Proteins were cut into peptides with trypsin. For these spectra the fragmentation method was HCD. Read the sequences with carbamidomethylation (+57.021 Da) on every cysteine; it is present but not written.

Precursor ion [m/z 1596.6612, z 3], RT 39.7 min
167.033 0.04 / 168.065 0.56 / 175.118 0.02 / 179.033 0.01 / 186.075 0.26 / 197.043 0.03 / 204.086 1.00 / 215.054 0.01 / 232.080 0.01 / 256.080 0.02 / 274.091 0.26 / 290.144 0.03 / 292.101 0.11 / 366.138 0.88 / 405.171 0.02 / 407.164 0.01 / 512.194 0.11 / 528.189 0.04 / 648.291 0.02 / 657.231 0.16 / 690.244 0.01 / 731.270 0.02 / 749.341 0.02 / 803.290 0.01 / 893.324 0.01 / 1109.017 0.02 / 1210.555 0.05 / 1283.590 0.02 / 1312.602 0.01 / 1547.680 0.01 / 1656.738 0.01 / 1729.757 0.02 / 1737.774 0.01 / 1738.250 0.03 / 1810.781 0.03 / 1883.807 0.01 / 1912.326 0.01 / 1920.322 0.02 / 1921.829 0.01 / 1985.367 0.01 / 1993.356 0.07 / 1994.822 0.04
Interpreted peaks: 168.065 (ox HexNAc-2H2O); 175.118 (y1); 186.075 (ox HexNAc-H2O); 204.086 (ox HexNAc); 274.091 (ox NeuAc-H2O); 290.144 (y2); 292.101 (ox NeuAc); 366.138 (ox HexHexNAc); 405.171 (y3); 512.194 (ox HexHexNAcFuc); 528.189 (ox Hex2HexNAc); 648.291 (y6); 657.231 (ox HexHexNAcNeuAc); 749.341 (y7); 1109.017 (Y0 2+); 1210.555 (Y1 2+); 1283.590 (Y1+Fuc 2+)
Assignment: SLGSGGSVSQLFSNFTGSVDDR with an N-glycan of about 2571 Da, composition not settled (prob. 90%)
Observed mass: 4786.962 Da